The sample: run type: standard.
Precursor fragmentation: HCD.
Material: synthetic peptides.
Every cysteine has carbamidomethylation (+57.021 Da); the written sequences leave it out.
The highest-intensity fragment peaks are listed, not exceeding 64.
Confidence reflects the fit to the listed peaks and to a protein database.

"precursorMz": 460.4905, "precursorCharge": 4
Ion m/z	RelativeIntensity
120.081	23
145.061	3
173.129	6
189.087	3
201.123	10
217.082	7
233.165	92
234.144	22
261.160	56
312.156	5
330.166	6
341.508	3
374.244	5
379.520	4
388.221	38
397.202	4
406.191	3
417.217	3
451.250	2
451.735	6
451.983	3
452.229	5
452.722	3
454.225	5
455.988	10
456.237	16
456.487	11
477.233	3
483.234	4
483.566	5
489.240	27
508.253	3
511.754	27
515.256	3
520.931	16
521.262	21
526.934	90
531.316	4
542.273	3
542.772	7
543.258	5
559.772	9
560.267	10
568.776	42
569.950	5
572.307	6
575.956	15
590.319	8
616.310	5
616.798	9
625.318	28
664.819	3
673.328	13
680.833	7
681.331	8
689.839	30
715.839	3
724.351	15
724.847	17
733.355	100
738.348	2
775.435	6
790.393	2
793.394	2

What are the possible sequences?
LFISELNTQHIHGDSK 0.99

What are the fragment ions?
y2 234.144
y4 406.191
y7 793.394
y7++ 397.202
y9++ 511.754
y9+++ 341.508
y10++ 568.776
y10+++ 379.520
y11++ 625.318
y11+++ 417.217
y12++ 689.839
y13++ 733.355
y13+++ 489.240
y14+++ 526.934
y15+++ 575.956
b2 261.160
b3 374.244
b5 590.319
y8-H2O++ 452.229
y8-NH3++ 452.722
y10-H2O++ 559.772
y10-NH3++ 560.267
y11-H2O++ 616.310
y12-H2O++ 680.833
y12-NH3++ 681.331
y13-H2O++ 724.351
y13-NH3++ 724.847
b5-H2O 572.307
a2 233.165
precursor-H2O++++ 455.988
precursor-NH3++++ 456.237
internal IS-CO 173.129
internal SE-CO 189.087
internal IS 201.123
internal SE 217.082
internal ISE-H2O 312.156
internal ISE 330.166
internal FISE 477.233
immonium F 120.081
precursor-NH3++++ iso1 456.487

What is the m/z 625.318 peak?
The ion y11++ accounts for m/z 625.318: the last 11 residues (LNTQHIHGDSK), charge 2+.

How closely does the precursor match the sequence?
The m/z should be 460.4903 in theory, so the error is +0.3 ppm.

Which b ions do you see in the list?
b2, b3 and b5.

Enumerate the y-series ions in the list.
y2, y4, y7, y9, y10, y11, y12, y13, y14 and y15.